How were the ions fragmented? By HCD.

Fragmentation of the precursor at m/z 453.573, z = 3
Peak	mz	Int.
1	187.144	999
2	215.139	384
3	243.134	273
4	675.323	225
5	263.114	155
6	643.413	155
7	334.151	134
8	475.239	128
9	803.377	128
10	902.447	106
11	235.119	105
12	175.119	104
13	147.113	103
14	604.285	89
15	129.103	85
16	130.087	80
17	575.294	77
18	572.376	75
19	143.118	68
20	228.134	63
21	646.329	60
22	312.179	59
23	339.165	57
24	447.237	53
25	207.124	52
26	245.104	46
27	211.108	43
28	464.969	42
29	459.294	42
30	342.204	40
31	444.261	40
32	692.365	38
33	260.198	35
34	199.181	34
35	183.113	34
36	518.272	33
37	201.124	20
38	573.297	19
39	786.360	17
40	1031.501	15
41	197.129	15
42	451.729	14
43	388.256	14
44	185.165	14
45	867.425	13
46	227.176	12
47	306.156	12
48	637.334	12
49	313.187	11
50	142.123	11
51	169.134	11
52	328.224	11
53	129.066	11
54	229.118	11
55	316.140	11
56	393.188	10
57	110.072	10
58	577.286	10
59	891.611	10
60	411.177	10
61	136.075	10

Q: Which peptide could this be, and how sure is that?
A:
  TLIEVQAEYHR | very strong, 99%

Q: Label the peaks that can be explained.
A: 187.144 -> a2 | 215.139 -> b2 | 243.134 -> int(IE) | 675.323 -> y5 | 475.239 -> y3 | 803.377 -> y6 | 902.447 -> y7 | 175.119 -> y1 | 604.285 -> y4 | 228.134 -> int(VQ) | 312.179 -> y2 | 211.108 -> int(EV-H2O) | 342.204 -> int(IEV) | 199.181 -> int(LI-CO) | 201.124 -> int(EV-CO) | 786.360 -> y6-NH3 | 1031.501 -> y8 | 197.129 -> b2-H2O | 451.729 -> y7++ | 227.176 -> int(LI) | 328.224 -> b3 | 229.118 -> int(EV) | 393.188 -> y6-H2O++ | 110.072 -> H immonium | 136.075 -> Y immonium

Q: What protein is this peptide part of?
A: Rho GTPase-activating protein 44 (ARHGAP44, Q17R89), residues 217 to 227.

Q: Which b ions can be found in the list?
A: b2 and b3.

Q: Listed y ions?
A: y1, y2, y3, y4, y5, y6, y7 and y8.

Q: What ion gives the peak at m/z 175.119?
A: At m/z 175.119: y1, corresponding to the last residue (R), charge 1+.